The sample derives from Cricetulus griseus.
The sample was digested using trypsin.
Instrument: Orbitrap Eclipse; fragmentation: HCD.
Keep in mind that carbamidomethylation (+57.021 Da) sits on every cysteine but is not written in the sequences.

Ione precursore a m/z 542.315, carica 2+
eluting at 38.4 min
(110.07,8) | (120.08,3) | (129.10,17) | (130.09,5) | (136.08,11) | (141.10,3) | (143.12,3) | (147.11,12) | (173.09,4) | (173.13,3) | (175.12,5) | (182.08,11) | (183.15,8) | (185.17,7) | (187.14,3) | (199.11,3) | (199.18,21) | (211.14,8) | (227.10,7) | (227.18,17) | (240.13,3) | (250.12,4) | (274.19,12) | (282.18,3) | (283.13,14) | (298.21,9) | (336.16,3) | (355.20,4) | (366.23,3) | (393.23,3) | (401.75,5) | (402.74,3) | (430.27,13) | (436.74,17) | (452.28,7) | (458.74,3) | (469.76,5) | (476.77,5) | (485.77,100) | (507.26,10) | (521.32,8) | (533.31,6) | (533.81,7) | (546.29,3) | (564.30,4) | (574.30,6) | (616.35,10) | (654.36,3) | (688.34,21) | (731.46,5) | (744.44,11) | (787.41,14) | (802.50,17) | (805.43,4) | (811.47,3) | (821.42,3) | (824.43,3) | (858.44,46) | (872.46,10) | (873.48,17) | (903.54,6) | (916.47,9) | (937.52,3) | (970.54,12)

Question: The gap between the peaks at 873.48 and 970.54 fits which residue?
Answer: The match is proline (P): gap 97.06, residue mass 97.05.

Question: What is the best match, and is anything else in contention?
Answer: LPEKWPSVK
Certainty: high, 99%

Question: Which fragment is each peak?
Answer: 129.10 y1-H2O, 130.09 y1-NH3, 147.11 y1, 183.15 a2, 211.14 b2, 355.20 internal PEK, 430.27 y4, 476.77 y8-H2O^2, 485.77 y8^2, 533.31 parent-H2O^2, 533.81 parent-H2O^2 isotope, 616.35 y5, 654.36 b5, 744.44 y6, 821.42 b7-NH3, 873.48 y7, 937.52 b8, 970.54 y8